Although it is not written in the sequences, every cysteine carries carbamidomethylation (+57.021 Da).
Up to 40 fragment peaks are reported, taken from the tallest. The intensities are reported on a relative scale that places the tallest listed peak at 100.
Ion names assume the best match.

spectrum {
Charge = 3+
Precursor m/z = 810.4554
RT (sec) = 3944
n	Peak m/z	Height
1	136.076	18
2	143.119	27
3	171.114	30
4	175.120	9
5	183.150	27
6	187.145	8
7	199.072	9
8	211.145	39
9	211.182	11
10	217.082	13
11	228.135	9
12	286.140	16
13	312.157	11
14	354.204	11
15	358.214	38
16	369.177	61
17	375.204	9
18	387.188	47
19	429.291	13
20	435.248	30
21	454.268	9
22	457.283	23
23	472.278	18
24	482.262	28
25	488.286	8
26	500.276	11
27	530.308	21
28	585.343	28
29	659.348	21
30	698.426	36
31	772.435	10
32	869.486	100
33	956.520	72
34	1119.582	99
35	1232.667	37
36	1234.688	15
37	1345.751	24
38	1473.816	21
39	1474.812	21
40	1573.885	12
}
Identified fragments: 175.120 (y1+ +R) | 530.308 (y4+ +NIQ) | 659.348 (y5+ +E) | 772.435 (y6+ +I) | 869.486 (y7+ +P) | 435.248 (y7++) | 956.520 (y8+ +S) | 1119.582 (y9+ +Y) | 1232.667 (y10+ +L) | 1345.751 (y11+ +L) | 171.114 (b2+ +GL) | 286.140 (b3+ +N[Deamidated]) | 387.188 (b4+ +T) | 500.276 (b5+ +I) | 369.177 (b4-H2O+) | 482.262 (b5-H2O+) | 143.119 (a2+) | 472.278 (a5+) | 183.150 (internal-IP-CO) | 199.072 (internal-N[Deamidated]T-H2O) | 211.145 (internal-IP) | 217.082 (internal-N[Deamidated]T) | 228.135 (internal-VQ) | 358.214 (internal-PLF) | 375.204 (internal-FVQ) | 457.283 (internal-PLFV) | 488.286 (internal-LFVQ) | 585.343 (internal-PLFVQ) | 698.426 (internal-PLFVQL) | 136.076 (immonium Y)
Candidate peptides: {"GLN[Deamidated]TIPLFVQLLYSPIENIQR": "secure, 98%"}
Intensity explained: 87%
Backbone bonds with an ion: 13 of 20
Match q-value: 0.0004
Protein match: Catenin beta-1 (CTNNB1, P35222)
Protein positions: 592-612
Taxon: Homo sapiens
Precursor neutral mass: 2428.344 Da

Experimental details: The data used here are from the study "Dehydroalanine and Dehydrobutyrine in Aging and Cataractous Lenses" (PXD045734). The origin of the sample is Homo sapiens. The sample: material: lens fiber cells; extract: urea-insoluble fraction; lens region: outer nucleus. Enzymatic digestion was performed using trypsin. The instrument in this experiment was Q Exactive; ions were fragmented by HCD.